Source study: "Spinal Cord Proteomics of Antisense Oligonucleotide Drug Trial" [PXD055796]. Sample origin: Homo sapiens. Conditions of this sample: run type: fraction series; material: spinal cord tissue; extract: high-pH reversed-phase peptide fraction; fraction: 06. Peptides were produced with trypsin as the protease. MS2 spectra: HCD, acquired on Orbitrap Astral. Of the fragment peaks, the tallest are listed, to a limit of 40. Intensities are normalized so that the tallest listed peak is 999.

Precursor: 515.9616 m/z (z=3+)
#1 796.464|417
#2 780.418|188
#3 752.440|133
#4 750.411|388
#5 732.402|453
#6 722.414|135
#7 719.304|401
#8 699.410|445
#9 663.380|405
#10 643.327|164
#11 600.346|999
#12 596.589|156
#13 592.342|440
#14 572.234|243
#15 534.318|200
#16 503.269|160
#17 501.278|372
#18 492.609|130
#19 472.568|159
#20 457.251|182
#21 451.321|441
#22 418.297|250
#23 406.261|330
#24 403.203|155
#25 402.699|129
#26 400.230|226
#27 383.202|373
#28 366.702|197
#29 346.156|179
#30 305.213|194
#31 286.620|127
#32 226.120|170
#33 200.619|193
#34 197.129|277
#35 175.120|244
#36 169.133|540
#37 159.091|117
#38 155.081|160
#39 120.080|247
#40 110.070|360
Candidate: [+304.2071]-TWASPVVTPGAR
Est. probability: 0.99
Formula: C64[13C]7H113N17[15N]2O19
Calculated mass: 1544.8636 Da
Precursor error: -0.4 ppm
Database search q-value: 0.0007
Measured neutral mass: 1544.863 Da
Order not shown by the fragments: P9-A11
Peak identities: {"155.081": "internal PG", "159.091": "immonium W", "169.133": "internal PV-CO", "175.120": "y1", "197.129": "internal PV", "200.619": "y4(2+)", "226.120": "internal PGA", "305.213": "cleaved tag", "383.202": "y4-NH3", "400.230": "y4", "406.261": "b1", "501.278": "y5", "592.342": "b2", "600.346": "y6", "663.380": "b3", "699.410": "y7", "722.414": "a4", "732.402": "b4-H2O", "750.411": "b4", "796.464": "y8"}